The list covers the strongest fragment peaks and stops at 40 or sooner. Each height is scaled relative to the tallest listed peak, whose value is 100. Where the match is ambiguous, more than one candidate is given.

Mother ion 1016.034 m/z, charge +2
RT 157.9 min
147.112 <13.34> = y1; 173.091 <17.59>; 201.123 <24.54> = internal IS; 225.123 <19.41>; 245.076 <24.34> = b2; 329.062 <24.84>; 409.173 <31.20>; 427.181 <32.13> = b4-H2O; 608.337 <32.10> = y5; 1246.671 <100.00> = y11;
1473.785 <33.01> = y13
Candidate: EDISINLGPLEELSNLFK (confidence 90%)
Modifications: none
Monoisotopic mass: 2030.0572 Da
Explained intensity: 74%
Organism: Glycine max
Observed mass: 2030.053 Da

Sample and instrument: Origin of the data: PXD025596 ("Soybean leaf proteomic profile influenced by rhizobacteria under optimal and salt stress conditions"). The sample is from Glycine max. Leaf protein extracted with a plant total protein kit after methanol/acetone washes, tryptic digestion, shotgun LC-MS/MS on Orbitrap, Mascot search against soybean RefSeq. Sample details: material: leaf; setting: growth chamber, vermiculite; time: 28 days after planting. The proteins had been digested by trypsin. MS instrument: Q Exactive HF.